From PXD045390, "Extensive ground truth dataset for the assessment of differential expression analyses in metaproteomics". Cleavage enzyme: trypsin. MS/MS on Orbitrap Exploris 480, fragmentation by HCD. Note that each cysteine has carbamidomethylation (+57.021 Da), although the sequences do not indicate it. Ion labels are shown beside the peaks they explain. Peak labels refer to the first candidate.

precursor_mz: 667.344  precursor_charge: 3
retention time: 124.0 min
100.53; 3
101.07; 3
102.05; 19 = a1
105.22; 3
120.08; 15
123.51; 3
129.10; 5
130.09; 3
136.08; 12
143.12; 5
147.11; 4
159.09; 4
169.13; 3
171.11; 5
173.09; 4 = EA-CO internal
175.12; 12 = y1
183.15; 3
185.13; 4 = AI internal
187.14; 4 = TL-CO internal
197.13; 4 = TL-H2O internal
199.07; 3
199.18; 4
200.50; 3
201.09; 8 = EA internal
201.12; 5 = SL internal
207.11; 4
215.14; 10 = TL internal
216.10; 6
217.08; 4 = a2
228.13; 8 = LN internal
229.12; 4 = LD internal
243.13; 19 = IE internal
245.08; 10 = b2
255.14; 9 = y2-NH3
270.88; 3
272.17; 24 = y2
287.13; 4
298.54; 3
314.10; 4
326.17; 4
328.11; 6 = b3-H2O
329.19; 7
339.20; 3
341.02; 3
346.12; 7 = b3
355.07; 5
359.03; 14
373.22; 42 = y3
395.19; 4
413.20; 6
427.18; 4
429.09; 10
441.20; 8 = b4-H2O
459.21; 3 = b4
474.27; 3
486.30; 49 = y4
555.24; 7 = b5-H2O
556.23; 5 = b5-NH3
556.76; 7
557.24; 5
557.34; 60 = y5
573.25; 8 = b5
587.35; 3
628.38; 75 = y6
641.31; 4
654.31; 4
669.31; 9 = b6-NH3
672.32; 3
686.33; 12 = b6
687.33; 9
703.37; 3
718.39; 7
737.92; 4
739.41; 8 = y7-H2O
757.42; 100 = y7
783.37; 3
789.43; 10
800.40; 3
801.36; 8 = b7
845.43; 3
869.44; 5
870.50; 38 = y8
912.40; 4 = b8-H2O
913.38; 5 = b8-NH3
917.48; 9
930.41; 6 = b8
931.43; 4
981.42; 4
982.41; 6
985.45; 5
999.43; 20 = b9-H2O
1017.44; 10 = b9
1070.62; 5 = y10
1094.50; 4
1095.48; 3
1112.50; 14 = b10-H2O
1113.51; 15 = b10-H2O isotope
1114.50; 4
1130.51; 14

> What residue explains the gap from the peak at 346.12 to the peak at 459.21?
The observed gap, 113.09, agrees with the residue mass of leucine or isoleucine (L/I), 113.08.

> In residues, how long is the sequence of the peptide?
Its length is 18 residues.

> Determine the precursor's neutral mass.
Taking the proton mass 1.00728 off the m/z and then multiplying by 3 gives 1999.010 Da.

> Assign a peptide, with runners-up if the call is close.
EDTLNLDESLIEAAITPR
Reliability: confident
Apparently also in the isolation window: SQAAIDAAGAEVQAMIDAIR/3 at m/z 667.67, with b2 216.10, b3 287.13, y4 474.27, y5 587.35, y6 718.39, y7 789.43, y8 917.48, b11 985.45